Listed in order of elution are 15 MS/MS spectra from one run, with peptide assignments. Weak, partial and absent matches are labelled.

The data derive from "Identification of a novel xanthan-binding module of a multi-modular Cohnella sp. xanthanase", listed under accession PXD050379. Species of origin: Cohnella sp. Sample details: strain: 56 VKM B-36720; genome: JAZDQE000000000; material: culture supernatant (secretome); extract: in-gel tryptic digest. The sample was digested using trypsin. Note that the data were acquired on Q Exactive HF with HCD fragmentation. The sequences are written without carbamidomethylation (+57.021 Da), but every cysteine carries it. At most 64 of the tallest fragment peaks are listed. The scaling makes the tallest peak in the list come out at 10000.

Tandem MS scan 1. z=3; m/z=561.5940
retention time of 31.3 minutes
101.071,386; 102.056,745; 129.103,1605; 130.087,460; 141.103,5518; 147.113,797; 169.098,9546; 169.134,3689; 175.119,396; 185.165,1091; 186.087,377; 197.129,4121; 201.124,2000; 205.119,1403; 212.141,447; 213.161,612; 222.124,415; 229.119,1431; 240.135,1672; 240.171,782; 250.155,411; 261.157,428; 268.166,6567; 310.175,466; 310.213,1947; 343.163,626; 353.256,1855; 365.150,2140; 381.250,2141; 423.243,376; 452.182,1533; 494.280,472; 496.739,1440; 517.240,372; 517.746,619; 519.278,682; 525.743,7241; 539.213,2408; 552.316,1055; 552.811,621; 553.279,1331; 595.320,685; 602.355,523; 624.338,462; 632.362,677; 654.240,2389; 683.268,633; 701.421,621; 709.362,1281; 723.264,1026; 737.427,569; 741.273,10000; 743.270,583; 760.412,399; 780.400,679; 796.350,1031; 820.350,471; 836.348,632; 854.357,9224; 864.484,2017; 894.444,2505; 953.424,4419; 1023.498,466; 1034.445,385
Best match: (ac)-AHDENNEAQIGDTVK - 35% or something unlisted - 65%
Assignments: imm. Q at 101.071, imm. E at 102.056, y1-H2O at 129.103, y1-NH3 at 130.087, y1 at 147.113, y5 at 519.278, y6 at 632.362, b6 at 723.264

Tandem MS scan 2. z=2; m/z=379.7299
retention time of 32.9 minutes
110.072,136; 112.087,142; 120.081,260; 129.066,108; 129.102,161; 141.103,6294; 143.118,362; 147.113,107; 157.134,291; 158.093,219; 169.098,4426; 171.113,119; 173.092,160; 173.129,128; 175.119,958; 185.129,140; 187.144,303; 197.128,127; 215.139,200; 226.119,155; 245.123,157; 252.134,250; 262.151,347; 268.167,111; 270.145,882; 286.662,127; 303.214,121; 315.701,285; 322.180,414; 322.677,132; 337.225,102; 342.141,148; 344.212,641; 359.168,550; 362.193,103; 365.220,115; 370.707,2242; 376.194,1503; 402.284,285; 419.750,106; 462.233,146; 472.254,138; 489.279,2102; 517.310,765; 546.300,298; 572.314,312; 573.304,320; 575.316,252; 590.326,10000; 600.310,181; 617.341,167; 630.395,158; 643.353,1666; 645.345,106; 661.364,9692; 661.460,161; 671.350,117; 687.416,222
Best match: (ac)-KAIAASR - 35% or AGLKDVR - 5% or something unlisted - 60%
Assignments (best match): imm. R-NH3 at 112.087, a1 at 143.118, y1-NH3 at 158.093, b1 at 171.113, y1 at 175.119, y2-NH3 at 245.123, y2 at 262.151, b3-H2O at 337.225, y5 at 517.310

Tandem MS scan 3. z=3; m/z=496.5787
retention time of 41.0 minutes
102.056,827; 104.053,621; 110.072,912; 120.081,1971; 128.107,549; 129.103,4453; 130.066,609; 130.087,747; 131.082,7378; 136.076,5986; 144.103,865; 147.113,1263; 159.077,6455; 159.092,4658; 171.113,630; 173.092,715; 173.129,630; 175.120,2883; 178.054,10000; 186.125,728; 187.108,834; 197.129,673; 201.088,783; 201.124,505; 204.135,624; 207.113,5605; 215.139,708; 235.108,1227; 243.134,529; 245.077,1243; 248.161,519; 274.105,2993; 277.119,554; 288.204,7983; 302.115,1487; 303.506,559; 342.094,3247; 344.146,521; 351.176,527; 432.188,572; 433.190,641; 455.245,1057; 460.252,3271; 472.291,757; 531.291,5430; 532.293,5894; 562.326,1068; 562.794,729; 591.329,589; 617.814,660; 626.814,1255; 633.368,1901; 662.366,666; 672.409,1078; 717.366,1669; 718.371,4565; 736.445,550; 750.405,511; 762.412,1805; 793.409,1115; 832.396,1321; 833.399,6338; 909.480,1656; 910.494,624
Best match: AYEDVFEATGTKR selected as M+1 - 85% or something unlisted - 15%
Mods: none
Share of listed intensity explained: 22%
Protein: Polyphosphate kinase-2-related domain-containing protein (KB449_02715, A0ABT6TAI5)
Assignments: imm. E at 102.056, imm. F at 120.081, imm. Y at 136.076, y1 at 175.120, a2 at 207.113, b2 at 235.108, internal EDV at 344.146, y8²⁺ at 455.245, y5 at 562.326, y11-H2O²⁺ at 617.814, y11²⁺ at 626.814, y6 at 633.368, y7 at 762.412, y8 at 909.480

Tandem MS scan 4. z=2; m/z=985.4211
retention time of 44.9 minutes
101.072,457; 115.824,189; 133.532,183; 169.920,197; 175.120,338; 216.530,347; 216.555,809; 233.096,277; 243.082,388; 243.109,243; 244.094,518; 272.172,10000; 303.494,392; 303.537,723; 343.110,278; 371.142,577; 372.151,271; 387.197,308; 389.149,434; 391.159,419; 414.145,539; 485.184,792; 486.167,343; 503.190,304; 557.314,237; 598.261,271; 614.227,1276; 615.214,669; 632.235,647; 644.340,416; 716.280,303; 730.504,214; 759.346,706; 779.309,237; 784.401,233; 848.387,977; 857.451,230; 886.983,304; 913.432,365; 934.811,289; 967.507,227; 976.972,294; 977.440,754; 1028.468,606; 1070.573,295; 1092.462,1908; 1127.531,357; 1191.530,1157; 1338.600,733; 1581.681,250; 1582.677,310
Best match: EMQNEFSE(me)EGMSGIDPR - 45% or EMQNEFSEE(me)GMSGIDPR - 45% or something unlisted - 10%
Protein: Putative serine protein kinase PrkA (DFP98_118142, A0A3D9IXI4)
Assignments (best match): imm. Q at 101.072, y1 at 175.120, a2 at 233.096, b2-H2O at 243.082, internal QN at 243.109, internal NE at 244.094, y2 at 272.172, b3-H2O at 371.142, internal QNE at 372.151, y3 at 387.197, b3 at 389.149, internal NEF at 391.159, b4-H2O at 485.184, b4-NH3 at 486.167, b4 at 503.190, y5 at 557.314, b5-H2O at 614.227, b5-NH3 at 615.214, b5 at 632.235, y6 at 644.340, b6 at 779.309, y11 at 1191.530, y12 at 1338.600, y14 at 1581.681, y14 isotope at 1582.677

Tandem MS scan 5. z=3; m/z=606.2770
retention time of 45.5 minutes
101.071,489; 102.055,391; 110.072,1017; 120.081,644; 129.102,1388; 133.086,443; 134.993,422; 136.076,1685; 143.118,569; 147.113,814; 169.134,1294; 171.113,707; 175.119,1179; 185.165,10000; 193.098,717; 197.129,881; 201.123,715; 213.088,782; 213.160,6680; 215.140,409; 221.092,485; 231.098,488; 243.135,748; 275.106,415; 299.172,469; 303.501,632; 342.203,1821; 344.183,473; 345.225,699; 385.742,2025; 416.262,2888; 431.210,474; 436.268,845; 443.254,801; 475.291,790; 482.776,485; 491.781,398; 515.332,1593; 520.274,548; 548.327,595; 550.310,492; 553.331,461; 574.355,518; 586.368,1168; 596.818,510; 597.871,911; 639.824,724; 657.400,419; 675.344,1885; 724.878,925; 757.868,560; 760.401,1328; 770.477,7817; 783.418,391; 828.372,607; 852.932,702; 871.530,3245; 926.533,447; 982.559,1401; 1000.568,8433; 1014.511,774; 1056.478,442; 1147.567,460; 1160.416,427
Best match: (fo)-EMTEHPDYEAAVAAVR - 35% or something unlisted - 65%
Assignments: imm. E at 102.055, imm. H at 110.072, imm. Y at 136.076, y1 at 175.119, y3 at 345.225, y4 at 416.262, y5 at 515.332, y6 at 586.368, y7 at 657.400, b9 at 1160.416

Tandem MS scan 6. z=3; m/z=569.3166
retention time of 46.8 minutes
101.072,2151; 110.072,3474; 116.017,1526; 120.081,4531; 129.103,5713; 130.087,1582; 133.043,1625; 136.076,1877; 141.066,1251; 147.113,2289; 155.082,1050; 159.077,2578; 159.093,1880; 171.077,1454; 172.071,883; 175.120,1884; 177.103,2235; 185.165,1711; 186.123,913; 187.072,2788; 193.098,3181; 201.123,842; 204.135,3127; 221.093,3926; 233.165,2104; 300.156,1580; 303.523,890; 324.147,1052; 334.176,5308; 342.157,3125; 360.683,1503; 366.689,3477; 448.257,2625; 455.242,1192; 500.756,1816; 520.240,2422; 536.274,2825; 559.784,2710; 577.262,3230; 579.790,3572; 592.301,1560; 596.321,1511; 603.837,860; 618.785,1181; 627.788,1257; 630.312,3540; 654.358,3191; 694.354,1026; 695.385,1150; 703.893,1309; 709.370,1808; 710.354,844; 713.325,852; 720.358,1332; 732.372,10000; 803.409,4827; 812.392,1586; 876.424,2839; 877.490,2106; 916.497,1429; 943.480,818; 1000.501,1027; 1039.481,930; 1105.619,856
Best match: GQ(deam)LVTTDIDTVVSTKK - 80% or something unlisted - 20%
Assignments: y1-H2O at 129.103, y1-NH3 at 130.087, y1 at 147.113, a2 at 159.077, b2 at 187.072, b3 at 300.156, y11²⁺ at 603.837, y12²⁺ at 654.358, y13-NH3²⁺ at 695.385, y13²⁺ at 703.893, y10 at 1105.619

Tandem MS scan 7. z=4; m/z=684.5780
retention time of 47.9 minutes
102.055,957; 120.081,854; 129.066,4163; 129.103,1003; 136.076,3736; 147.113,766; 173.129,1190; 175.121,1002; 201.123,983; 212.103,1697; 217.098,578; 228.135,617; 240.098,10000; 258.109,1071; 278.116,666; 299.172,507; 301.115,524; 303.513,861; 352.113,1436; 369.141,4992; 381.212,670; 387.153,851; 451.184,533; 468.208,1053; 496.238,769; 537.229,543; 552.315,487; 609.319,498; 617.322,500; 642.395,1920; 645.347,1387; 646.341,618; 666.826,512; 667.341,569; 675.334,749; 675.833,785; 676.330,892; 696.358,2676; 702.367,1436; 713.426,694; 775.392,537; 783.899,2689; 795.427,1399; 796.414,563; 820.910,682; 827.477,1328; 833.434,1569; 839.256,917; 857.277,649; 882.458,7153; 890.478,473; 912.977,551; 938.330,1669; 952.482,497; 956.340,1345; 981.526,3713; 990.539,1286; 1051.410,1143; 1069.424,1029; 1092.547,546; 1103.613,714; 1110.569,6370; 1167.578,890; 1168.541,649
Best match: EAEDHDCVIVYNGELYNAPELKR selected as M+1 - 99%
Mods: only the fixed ones
Share of listed intensity explained: 29%
Protein: asparagine synthase (glutamine-hydrolyzing) (asnB, A0ABT6TDB6)
Assignments: a1 at 102.055, imm. Y at 136.076, y1 at 175.121, internal NGE at 301.115, y9²⁺ at 552.315, y5 at 642.395, y11²⁺ at 645.347, y12²⁺ at 702.367, y6 at 713.426, y13-NH3²⁺ at 775.392, y13²⁺ at 783.899, y7 at 827.477, y14²⁺ at 833.434, b7-H2O at 839.256, b7 at 857.277, b8-H2O at 938.330, b8 at 956.340, y8 at 990.539, b9-H2O at 1051.410, b9 at 1069.424, y9 at 1103.613

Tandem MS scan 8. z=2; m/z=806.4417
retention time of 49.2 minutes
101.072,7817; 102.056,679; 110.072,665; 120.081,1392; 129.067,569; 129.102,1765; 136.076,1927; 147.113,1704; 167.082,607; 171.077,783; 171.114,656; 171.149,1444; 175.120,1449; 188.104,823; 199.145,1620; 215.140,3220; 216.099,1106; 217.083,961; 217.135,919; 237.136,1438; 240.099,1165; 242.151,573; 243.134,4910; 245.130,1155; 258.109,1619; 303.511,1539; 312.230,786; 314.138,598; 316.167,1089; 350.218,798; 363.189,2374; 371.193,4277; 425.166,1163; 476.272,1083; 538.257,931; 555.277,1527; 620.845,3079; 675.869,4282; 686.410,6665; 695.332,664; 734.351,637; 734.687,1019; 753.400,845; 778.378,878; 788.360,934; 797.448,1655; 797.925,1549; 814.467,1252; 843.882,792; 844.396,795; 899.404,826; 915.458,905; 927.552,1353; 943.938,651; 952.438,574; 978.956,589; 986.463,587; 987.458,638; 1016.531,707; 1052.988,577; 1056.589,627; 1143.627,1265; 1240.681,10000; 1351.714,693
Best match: IEQPSELQPILSEK selected as M+1 - 99%
Mods: none
Share of listed intensity explained: 64%
Protein: Signal recognition particle receptor FtsY (ftsY, A0ABT6TJ27)
Assignments: imm. Q at 101.072, imm. E at 102.056, y1-H2O at 129.102, y1 at 147.113, a2 at 215.140, internal SE at 217.083, internal EQ-H2O at 240.099, internal LQ at 242.151, b2 at 243.134, internal EQ at 258.109, y3 at 363.189, b3 at 371.193, y4 at 476.272, b5-NH3 at 538.257, b5 at 555.277, y11²⁺ at 620.845, y12-H2O²⁺ at 675.869, y6 at 686.410, y7-NH3 at 797.448, y7 at 814.467, y8 at 927.552, y9 at 1056.589, y10 at 1143.627, y11 at 1240.681, y12-NH3 at 1351.714

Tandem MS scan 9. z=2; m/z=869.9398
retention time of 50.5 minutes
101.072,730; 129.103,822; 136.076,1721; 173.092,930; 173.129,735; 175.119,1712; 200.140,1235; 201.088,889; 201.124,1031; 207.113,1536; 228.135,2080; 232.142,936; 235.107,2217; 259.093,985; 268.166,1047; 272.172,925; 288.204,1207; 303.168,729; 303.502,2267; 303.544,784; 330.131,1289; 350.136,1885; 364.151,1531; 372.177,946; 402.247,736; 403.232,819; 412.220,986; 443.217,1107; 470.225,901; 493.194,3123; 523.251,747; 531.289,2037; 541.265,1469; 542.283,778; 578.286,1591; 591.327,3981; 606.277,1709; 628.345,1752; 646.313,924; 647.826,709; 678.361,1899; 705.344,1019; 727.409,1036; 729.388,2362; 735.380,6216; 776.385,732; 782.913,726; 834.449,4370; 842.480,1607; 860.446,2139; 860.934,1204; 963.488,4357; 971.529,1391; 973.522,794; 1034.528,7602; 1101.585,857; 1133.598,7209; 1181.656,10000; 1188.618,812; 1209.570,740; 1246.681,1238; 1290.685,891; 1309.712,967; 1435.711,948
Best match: none found

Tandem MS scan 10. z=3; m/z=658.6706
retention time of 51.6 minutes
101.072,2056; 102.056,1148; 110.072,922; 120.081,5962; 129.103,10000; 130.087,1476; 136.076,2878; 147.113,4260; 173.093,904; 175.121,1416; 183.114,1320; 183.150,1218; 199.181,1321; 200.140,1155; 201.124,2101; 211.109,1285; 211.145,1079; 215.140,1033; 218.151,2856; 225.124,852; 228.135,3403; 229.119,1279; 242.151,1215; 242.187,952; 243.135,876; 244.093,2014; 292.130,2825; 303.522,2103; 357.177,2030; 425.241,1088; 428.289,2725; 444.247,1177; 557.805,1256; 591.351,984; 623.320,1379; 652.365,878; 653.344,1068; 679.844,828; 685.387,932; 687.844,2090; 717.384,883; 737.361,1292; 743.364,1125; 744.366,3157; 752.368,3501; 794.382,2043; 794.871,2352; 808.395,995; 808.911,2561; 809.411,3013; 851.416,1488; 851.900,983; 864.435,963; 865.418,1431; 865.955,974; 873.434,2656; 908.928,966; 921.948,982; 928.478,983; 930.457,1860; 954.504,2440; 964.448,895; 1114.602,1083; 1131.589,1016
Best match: LNELENEGDDLLRESVK selected as M+1 - 90%
Mods: none
Share of listed intensity explained: 39%
Protein: DUF47 family protein (KB449_24400, A0ABT6TQB3)
Assignments: imm. E at 102.056, y1-H2O at 129.103, y1-NH3 at 130.087, y1 at 147.113, a2 at 200.140, b2-NH3 at 211.109, b2 at 228.135, b3 at 357.177, y4-H2O at 444.247, y12²⁺ at 687.844, y13-H2O²⁺ at 743.364, y13²⁺ at 752.368, y14²⁺ at 808.911, y14²⁺ isotope at 809.411, y15-H2O²⁺ at 864.435, y15²⁺ at 873.434, y16-NH3²⁺ at 921.948, y16²⁺ at 930.457

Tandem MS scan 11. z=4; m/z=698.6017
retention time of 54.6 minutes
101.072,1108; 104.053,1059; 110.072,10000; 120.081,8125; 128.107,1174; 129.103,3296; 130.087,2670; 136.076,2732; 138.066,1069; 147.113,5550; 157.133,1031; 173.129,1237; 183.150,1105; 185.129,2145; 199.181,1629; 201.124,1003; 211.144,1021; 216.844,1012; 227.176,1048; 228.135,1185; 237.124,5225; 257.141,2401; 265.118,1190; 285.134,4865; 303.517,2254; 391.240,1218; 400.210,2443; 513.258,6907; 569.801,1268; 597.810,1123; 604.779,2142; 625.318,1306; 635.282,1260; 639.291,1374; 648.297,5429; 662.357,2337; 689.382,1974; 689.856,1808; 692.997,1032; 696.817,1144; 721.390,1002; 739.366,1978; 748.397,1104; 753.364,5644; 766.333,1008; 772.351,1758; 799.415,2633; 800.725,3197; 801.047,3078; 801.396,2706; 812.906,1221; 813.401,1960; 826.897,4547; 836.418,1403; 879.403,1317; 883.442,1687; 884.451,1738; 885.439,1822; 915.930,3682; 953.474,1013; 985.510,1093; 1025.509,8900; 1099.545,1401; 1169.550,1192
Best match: HFVECVLGHESPIFLPEHGVDMIK selected as M+1 - 99%
Mods: only the fixed ones
Share of listed intensity explained: 63%
Protein: Gfo/Idh/MocA family oxidoreductase (KB449_13415, A0ABT6TJ47)
Assignments: imm. M at 104.053, imm. H at 110.072, imm. F at 120.081, y1-H2O at 129.103, y1-NH3 at 130.087, y1 at 147.113, internal PI-CO at 183.150, internal PI at 211.144, a2 at 257.141, b2 at 285.134, y3 at 391.240, y7²⁺ at 400.210, y9²⁺ at 513.258, y10²⁺ at 569.801, b10²⁺ at 604.779, internal PEHGVD at 635.282, b11-H2O²⁺ at 639.291, b11²⁺ at 648.297, y6 at 662.357, b12²⁺ at 696.817, y13²⁺ at 748.397, b13²⁺ at 753.364, b6 at 772.351, y7 at 799.415, b21³⁺ at 800.725, b14²⁺ at 826.897, b15²⁺ at 883.442, b7 at 885.439, y17²⁺ at 953.474, y9 at 1025.509

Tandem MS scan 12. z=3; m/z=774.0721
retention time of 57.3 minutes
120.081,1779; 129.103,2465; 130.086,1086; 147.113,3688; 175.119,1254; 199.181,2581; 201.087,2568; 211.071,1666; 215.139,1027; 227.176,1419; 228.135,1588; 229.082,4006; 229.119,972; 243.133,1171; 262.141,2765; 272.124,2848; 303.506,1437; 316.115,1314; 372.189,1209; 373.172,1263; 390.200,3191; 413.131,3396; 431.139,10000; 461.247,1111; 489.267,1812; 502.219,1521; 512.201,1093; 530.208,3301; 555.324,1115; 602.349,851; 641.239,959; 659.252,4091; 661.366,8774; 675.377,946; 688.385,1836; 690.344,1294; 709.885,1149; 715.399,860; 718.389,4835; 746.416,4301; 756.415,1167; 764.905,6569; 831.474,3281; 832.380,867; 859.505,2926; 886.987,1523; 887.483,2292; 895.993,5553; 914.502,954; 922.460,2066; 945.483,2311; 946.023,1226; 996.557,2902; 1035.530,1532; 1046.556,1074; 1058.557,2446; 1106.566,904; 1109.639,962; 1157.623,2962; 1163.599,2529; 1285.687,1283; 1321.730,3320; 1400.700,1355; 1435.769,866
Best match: (ac)-ADSDVEILNPDLHIATLASGAR - 90%
Mods: acetylation on the N-terminus
Share of listed intensity explained: 61%
Assignments: y1 at 175.119, internal IL-CO at 199.181, a2 at 201.087, b2-H2O at 211.071, internal TL at 215.139, internal IL at 227.176, internal LN at 228.135, b2 at 229.082, internal VE at 229.119, internal EI at 243.133, b3 at 316.115, b4-H2O at 413.131, b4 at 431.139, y5 at 461.247, a5 at 502.219, b5-H2O at 512.201, b5 at 530.208, y11²⁺ at 555.324, b6-H2O at 641.239, b6 at 659.252, y13²⁺ at 661.366, y7 at 675.377, y14²⁺ at 718.389, y8 at 746.416, y16²⁺ at 831.474, y9 at 859.505, y17-H2O²⁺ at 886.987, y17-NH3²⁺ at 887.483, y17²⁺ at 895.993, y10 at 996.557, y20²⁺ at 1046.556, y11 at 1109.639, y13 at 1321.730, y14 at 1435.769

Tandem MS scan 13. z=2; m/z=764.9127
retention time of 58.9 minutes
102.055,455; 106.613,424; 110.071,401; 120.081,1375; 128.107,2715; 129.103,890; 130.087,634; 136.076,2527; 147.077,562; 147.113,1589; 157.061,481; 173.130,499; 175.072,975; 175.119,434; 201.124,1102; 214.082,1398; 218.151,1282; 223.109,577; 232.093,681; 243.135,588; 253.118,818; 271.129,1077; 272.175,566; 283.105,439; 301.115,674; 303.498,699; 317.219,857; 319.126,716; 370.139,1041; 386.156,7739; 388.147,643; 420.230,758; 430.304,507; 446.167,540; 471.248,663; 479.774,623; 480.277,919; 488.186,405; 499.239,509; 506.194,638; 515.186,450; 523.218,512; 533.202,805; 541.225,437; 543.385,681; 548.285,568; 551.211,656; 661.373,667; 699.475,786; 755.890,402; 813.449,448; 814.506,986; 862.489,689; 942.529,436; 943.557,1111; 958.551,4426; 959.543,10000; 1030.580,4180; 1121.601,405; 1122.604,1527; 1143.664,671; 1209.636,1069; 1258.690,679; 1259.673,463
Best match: (ac)-LDDISEDGVLLVAK - 85% or something unlisted - 15%
Mods: acetylation on the N-terminus
Share of listed intensity explained: 42%
Assignments: imm. E at 102.055, a1 at 128.107, y1-H2O at 129.103, y1-NH3 at 130.087, y1 at 147.113, y2-NH3 at 201.124, y2 at 218.151, a2 at 243.135, b2-H2O at 253.118, b2 at 271.129, y3 at 317.219, b3 at 386.156, y4 at 430.304, a4 at 471.248, b4 at 499.239, y5 at 543.385, y7 at 699.475, y8 at 814.506, y9 at 943.557, y10 at 1030.580, y11 at 1143.664, y12 at 1258.690

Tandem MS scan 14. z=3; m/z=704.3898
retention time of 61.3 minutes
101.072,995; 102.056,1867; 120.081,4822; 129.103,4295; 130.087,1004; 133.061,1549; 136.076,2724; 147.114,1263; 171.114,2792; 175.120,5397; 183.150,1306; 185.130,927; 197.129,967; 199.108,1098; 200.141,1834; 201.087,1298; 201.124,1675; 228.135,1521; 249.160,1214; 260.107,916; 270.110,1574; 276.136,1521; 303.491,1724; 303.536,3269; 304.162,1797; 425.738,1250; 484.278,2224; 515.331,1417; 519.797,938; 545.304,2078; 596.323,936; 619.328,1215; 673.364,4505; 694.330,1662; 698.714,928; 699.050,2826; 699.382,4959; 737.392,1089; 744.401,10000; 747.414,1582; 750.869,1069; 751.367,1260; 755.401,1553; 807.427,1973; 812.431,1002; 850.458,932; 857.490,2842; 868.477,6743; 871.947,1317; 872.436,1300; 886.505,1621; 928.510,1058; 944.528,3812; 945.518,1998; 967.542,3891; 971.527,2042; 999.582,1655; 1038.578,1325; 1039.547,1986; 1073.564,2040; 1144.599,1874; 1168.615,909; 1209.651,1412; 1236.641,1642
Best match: NPELDAILVAESIAQQLER selected as M+2 - 85% or something unlisted - 15%
Mods: none
Share of listed intensity explained: 28%
Protein: Small ribosomal subunit protein uS3 (rpsC, A0A3D9HUF7)
Assignments: imm. Q at 101.072, imm. E at 102.056, y1 at 175.120, y2 at 304.162, y4 at 545.304, y5 at 673.364, y6 at 744.401, y7 at 857.490, y8 at 944.528, y9 at 1073.564, y10 at 1144.599

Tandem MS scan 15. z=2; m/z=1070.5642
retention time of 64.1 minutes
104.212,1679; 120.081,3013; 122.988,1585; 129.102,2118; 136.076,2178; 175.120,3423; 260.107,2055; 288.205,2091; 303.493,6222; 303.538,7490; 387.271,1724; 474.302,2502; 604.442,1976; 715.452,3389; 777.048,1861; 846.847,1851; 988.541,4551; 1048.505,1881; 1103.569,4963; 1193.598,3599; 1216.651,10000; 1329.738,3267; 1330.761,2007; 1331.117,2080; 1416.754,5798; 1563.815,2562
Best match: IGFGSNFSILDSADQLSVIR selected as M+1 - 98%
Mods: none
Share of listed intensity explained: 52%
Protein: ATP-dependent DNA helicase (pcrA, A0ABT6TU97)
Assignments: imm. F at 120.081, y1 at 175.120, y2 at 288.205, y3 at 387.271, y4 at 474.302, y6 at 715.452, y9 at 988.541, y10 at 1103.569, y11 at 1216.651, y12 at 1329.738, y13 at 1416.754